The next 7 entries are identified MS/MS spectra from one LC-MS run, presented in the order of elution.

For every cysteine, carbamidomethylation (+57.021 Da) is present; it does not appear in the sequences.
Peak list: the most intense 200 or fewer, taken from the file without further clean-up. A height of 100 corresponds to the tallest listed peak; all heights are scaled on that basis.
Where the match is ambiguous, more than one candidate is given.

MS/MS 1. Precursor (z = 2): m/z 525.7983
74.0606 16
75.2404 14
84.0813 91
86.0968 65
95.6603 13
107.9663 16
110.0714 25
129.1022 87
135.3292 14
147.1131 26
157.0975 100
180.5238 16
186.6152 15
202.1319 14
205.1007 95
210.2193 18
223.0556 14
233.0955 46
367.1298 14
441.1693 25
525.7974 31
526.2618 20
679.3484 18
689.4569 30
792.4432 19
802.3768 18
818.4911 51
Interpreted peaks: 147.1131: y1; 689.4569: y6; 818.4911: y7; 233.0955: b2; 129.1022: y1-H2O; 74.0606: a1; 205.1007: a2; 525.7974: precursor^2; 84.0813: imm. K-NH3; 86.0968: imm. L/I
Peptide: TMETIKVTK (0.90)
Molecular formula: C45H83N11O15S
Source protein: ACT domain-containing protein (BATR1942_06250, A0ABM5LWL3)
Residues whose order the peaks leave open: T1-M2, T4-T8

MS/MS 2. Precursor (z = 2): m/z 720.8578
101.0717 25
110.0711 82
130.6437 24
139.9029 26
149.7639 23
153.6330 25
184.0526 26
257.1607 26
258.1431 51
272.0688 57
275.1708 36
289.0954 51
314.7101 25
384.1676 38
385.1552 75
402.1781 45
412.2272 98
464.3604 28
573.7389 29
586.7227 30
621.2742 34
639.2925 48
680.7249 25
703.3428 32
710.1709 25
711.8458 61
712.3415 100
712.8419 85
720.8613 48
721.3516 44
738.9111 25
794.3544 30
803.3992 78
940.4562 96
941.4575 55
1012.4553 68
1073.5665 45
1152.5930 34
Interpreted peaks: 275.1708: y2; 412.2272: y3; 803.3992: y6; 940.4562: y7; 289.0954: b2; 402.1781: b3; 257.1607: y2-H2O; 258.1431: y2-NH3; 272.0688: b2-NH3; 384.1676: b3-H2O; 385.1552: b3-NH3; 621.2742: b5-NH3; 1012.4553: b8-NH3; 639.2925: b10-NH3^2; 101.0717: a1; 711.8458: precursor-H2O^2; 712.3415: precursor-NH3^2; 110.0711: imm. H; 712.8419: precursor-NH3^2 isotope; 941.4575: y7 isotope
Peptide: QCLVHYLDHQK (0.99)
Molecular formula: C63H97N19O18S
Source protein: DNA gyrase subunit A (gyrA, A0ABM5M3A3)
Residues whose order the peaks leave open: Q1-C2, Y6-D8, Q10-K11

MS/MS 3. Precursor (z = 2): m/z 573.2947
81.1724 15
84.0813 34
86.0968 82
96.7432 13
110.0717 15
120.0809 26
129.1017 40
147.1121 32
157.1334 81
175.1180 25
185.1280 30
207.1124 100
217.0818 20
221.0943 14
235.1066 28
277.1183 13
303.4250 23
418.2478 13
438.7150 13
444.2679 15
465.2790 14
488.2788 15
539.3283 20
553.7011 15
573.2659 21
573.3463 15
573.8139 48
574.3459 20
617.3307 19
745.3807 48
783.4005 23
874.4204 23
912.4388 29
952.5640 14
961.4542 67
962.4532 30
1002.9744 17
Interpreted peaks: 175.1180: y1; 488.2788: y4; 617.3307: y5; 745.3807: y6; 874.4204: y7; 961.4542: y8; 185.1280: b2; 157.1334: a2; 217.0818: int. SE; 86.0968: imm. L/I; 962.4532: y8 isotope
Peptide: ALSEQEDVVR (0.99)
Molecular formula: C47H80N14O19
Source protein: ATP-dependent helicase/nuclease subunit A (addA, A0ABN3Z6G4)
Residues whose order the peaks leave open: A1-L2, D7-V9

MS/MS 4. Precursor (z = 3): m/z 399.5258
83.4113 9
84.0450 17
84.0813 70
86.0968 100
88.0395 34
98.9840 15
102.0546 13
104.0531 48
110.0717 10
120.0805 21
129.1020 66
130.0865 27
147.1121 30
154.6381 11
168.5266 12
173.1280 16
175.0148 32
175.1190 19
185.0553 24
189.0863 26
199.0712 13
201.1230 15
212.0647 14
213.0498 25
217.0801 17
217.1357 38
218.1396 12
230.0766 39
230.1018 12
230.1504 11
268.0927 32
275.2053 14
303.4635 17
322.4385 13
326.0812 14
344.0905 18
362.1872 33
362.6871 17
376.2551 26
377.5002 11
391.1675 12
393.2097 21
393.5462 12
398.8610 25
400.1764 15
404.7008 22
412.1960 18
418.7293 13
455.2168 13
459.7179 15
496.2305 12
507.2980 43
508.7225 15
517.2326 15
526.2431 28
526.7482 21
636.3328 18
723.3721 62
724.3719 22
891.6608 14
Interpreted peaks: 147.1121: y1; 275.2053: y2; 376.2551: y3; 507.2980: y4; 636.3328: y5; 723.3721: y6; 362.1872: y6^2; 418.7293: y7^2; 230.0766: b2; 129.1020: y1-H2O; 130.0865: y1-NH3; 212.0647: b2-H2O; 213.0498: b2-NH3; 344.0905: b3-NH3; 88.0395: a1; 173.1280: int. LS-CO; 189.0863: int. SE-CO; 199.0712: int. SE-H2O; 201.1230: int. LS; 217.0801: int. SE; 230.1504: int. TK; 84.0450: imm. E-H2O; 84.0813: imm. K-NH3; 86.0968: imm. L/I; 102.0546: imm. E; 104.0531: imm. M; 362.6871: y6^2 isotope; 724.3719: y6 isotope
Peptide: DNMLSEMTKK (0.99)
Molecular formula: C48H85N13O18S2
Source protein: Glycerol-3-phosphate dehydrogenase (BATR1942_02250, A0ABM5LUL1)
Residues whose order the peaks leave open: D1-N2

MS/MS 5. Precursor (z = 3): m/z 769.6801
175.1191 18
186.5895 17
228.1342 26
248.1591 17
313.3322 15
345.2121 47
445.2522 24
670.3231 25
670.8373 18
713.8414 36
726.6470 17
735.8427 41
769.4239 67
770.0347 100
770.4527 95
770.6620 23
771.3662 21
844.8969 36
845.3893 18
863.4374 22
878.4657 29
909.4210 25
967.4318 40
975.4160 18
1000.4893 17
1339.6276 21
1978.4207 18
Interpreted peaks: 248.1591: y2; 345.2121: y3; 878.4657: y8; 1339.6276: y13; 670.3231: y13^2; 735.8427: y14^2; 771.3662: y15^2; 844.8969: y16^2; 909.4210: y17^2; 228.1342: b2
Peptide: LNM(+15.99)DEFAMGSSTENSGFKPTK (0.90)
Molecular formula: C97H151N25O36S2
Source protein: Glutamyl-tRNA(Gln) amidotransferase subunit A (gatA, A0ABM5LTF3)
Residues whose order the peaks leave open: L1-N2, M3-D4, G9-E13, N14-K18, T20-K21

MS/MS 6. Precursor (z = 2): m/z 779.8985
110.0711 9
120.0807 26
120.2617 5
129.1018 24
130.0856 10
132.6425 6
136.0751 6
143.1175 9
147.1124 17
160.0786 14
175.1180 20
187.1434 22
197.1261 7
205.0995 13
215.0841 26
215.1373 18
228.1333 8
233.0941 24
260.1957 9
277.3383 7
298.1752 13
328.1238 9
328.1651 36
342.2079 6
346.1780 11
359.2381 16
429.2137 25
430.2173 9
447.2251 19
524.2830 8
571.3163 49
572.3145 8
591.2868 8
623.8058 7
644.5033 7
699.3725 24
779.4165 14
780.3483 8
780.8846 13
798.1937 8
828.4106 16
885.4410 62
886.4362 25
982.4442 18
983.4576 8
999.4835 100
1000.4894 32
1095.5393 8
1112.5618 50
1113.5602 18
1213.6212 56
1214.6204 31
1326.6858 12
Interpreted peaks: 175.1180: y1; 359.2381: y3; 571.3163: y5; 699.3725: y6; 828.4106: y7; 885.4410: y8; 999.4835: y9; 1112.5618: y10; 1213.6212: y11; 1326.6858: y12; 233.0941: b2; 346.1780: b3; 447.2251: b4; 342.2079: y3-NH3; 982.4442: y9-NH3; 1095.5393: y10-NH3; 215.0841: b2-H2O; 328.1651: b3-H2O; 429.2137: b4-H2O; 205.0995: a2; 187.1434: int. TI-CO; 197.1261: int. TI-H2O; 215.1373: int. TI; 228.1333: int. LN; 430.2173: b4-H2O isotope; 572.3145: y5 isotope; 1000.4894: y9 isotope; 1113.5602: y10 isotope; 1214.6204: y11 isotope
Peptide: MTITLNGEQPDAIR (0.99)
Molecular formula: C65H111N19O23S
Source protein: Probable tRNA sulfurtransferase (thiI, A0ABM5M066)
Residues whose order the peaks leave open: M1-T2, P10-D11, A12-I13

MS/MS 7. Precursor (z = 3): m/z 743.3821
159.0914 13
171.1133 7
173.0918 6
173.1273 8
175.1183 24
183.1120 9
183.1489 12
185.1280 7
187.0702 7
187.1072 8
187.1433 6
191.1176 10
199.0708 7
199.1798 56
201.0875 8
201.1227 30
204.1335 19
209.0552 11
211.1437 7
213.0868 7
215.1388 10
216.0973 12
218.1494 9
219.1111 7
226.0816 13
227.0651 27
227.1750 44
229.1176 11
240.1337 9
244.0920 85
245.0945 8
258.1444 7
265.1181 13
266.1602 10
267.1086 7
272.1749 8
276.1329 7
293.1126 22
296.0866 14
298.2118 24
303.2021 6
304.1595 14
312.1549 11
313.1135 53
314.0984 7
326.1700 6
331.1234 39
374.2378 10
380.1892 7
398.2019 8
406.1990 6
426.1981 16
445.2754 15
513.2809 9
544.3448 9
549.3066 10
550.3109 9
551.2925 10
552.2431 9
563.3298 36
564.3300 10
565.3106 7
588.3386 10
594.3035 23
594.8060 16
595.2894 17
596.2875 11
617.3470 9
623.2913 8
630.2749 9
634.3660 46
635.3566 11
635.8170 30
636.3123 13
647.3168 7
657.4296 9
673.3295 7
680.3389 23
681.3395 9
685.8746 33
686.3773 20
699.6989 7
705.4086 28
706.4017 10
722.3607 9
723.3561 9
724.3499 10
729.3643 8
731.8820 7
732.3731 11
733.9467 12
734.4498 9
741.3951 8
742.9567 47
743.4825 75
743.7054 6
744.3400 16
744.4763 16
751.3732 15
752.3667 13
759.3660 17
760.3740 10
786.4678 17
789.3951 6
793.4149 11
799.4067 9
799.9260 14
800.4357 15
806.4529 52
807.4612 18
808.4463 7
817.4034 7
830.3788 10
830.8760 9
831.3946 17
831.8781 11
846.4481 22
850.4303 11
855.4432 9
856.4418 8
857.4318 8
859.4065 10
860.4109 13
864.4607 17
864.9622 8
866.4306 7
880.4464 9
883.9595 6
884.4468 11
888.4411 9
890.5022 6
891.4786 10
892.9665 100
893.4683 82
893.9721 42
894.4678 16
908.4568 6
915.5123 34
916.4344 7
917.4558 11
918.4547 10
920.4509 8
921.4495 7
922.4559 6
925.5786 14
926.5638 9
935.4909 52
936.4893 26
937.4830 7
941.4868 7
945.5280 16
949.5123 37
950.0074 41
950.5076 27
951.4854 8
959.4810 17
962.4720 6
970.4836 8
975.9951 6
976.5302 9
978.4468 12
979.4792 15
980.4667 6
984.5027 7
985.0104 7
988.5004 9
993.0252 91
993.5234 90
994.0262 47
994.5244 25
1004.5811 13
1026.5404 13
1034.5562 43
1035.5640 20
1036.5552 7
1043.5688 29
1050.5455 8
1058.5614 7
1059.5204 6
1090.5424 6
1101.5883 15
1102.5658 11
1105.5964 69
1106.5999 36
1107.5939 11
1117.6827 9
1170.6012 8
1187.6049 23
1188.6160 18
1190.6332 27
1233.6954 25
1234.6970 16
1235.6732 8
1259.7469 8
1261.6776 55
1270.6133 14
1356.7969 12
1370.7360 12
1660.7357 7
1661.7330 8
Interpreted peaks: 175.1183: y1; 563.3298: y5; 634.3660: y6; 705.4086: y7; 806.4529: y8; 935.4909: y9; 1034.5562: y10; 1105.5964: y11; 1233.6954: y12; 617.3470: y12^2; 1370.7360: y13; 685.8746: y13^2; 799.9260: y15^2; 864.4607: y16^2; 892.9665: y17^2; 949.5123: y18^2; 993.0252: y19^2; 244.0920: b2; 331.1234: b3; 630.2749: b6; 647.3168: b12^2; 741.3951: y14-H2O^2; 855.4432: y16-H2O^2; 883.9595: y17-H2O^2; 884.4468: y17-NH3^2; 984.5027: y19-NH3^2; 226.0816: b2-H2O; 227.0651: b2-NH3; 313.1135: b3-H2O; 314.0984: b3-NH3; 426.1981: b4-H2O; 216.0973: a2; 171.1133: int. LG; 173.0918: int. TA; 173.1273: int. SL-CO; 183.1120: int. SL-H2O; 185.1280: int. LA; 187.0702: int. GE; 201.1227: int. SL; 229.1176: int. EV; 240.1337: int. SLG-H2O; 258.1444: int. SLG; 266.1602: int. HK; 267.1086: int. EH; 276.1329: int. AGF; 245.0945: b2 isotope; 564.3300: y5 isotope; 686.3773: y13^2 isotope; 807.4612: y8 isotope; 864.9622: y16^2 isotope; 893.4683: y17^2 isotope; 893.9721: y17^2 2nd isotope; 894.4678: y17^2 3rd isotope; 936.4893: y9 isotope; 950.0074: y18^2 isotope; 950.5076: y18^2 2nd isotope; 985.0104: y19-NH3^2 isotope; 993.5234: y19^2 isotope; 994.0262: y19^2 2nd isotope; 994.5244: y19^2 3rd isotope; 1035.5640: y10 isotope; 1106.5999: y11 isotope; 1107.5939: y11 2nd isotope; 1234.6970: y12 isotope
Peptide: DQSLGEVEHKAVETAAGFLAR (0.99)
Molecular formula: C96H154N28O33
Source protein: Transcriptional regulator for sigma-G-dependent genes (BATR1942_18890, A0ABM5M3G8)
Residues whose order the peaks leave open: D1-Q2, V7-E8, G17-A20

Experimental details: Taxonomy: Bacillus atrophaeus ATCC 9372. Recorded for this sample: strain: ATCC 9372; material: spores; extract: SDS-PAGE single band, trypsin digest. Cleaved with trypsin. What were the spectra measured on? Q Exactive HF.